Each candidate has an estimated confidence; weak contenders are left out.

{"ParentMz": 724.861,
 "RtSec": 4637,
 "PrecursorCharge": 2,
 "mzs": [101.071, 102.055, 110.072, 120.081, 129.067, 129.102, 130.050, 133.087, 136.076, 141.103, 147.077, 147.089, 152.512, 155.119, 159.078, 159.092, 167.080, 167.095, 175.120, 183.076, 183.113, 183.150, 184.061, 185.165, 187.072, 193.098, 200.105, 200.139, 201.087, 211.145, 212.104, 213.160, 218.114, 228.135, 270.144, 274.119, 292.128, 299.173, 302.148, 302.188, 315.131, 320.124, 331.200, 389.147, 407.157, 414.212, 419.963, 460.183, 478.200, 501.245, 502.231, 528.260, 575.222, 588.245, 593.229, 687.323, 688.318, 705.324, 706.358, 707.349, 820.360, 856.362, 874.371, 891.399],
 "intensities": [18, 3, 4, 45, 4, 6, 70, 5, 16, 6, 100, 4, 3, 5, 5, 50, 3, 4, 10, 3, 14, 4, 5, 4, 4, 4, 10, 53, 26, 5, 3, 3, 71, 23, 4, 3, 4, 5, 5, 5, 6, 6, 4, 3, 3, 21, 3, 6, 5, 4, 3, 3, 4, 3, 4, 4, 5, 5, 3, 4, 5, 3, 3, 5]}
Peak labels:
y1 +Q: 147.08
y2 +A: 218.11
y3 +I: 331.20
b2 +NL: 228.14
b3 +W: 414.21
b4 +S: 501.25
b6 +GF: 705.32
b7 +D: 820.36
b8 +A: 891.40
y1-H2O: 129.07
y1-NH3: 130.05
y2-H2O: 200.11
y2-NH3: 201.09
b6-H2O: 687.32
b6-NH3: 688.32
b8-NH3: 874.37
a2: 200.14
DA-CO internal: 159.08
VI-CO internal: 185.17
DA internal: 187.07
VI internal: 213.16
WS internal: 274.12
SGF internal: 292.13
AQV internal: 299.17
DAQ internal: 315.13
GFD internal: 320.12
SGFD internal: 407.16
Imm-Q: 101.07
Imm-F: 120.08
Imm-W: 159.09
Putative IDs:
  NLWSGFDAQVIAQ, 99%
Molecular formula: C66H97N17O20 | Theoretical neutral mass: 1447.7096 Da | Bond coverage: 9 of 12 | Measured neutral mass: 1447.707 Da | Order not shown by the fragments: N1-L2, G5-F6, Q9-V10

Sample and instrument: The sample was sourced from Arabidopsis thaliana. The study follows Arabidopsis seed germination over 72 hours, from dry seed through 24, 36, 48, 60 and 72 hours after imbibition. It focuses on the heat-stable proteome, including late embryogenesis abundant proteins, alongside primary metabolites. Three biological replicates per time point were used for proteomics. The sample: strain: Col-0; genotype: wild type; extract: heat-stable protein fraction. Digestion enzyme: trypsin. The instrument was Q Exactive HF, and the fragmentation method was HCD.